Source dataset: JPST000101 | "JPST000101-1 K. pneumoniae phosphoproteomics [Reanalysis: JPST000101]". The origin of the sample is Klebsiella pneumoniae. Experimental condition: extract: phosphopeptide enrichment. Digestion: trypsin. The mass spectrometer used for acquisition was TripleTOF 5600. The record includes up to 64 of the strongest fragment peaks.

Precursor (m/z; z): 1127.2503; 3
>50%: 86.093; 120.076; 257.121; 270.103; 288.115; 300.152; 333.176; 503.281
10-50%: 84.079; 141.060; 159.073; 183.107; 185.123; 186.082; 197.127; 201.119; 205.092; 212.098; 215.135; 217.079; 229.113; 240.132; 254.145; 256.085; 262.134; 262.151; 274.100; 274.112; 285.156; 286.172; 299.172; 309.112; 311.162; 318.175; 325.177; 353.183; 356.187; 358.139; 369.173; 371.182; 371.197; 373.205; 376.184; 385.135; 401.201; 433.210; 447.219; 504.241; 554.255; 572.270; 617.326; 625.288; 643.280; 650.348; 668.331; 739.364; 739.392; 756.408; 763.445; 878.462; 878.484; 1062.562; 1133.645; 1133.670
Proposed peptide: GTEIVANAIADSEGFSIAGGGDTLAAIDLFGIADK [60%]
Observed mass: 3378.729 Da
Assigned peaks:
84.079 imm(K-NH3)
270.103 b3-H2O
274.100 internal ADS
285.156 internal VAN
288.115 b3
299.172 internal NAI
300.152 internal IAD
333.176 y3
373.205 a4
376.184 internal DLF
401.201 b4
433.210 internal DLFG
503.281 y5
650.348 y6
668.331 b7-NH3
739.364 b8-NH3
763.445 y7
878.462 y8
1062.562 y10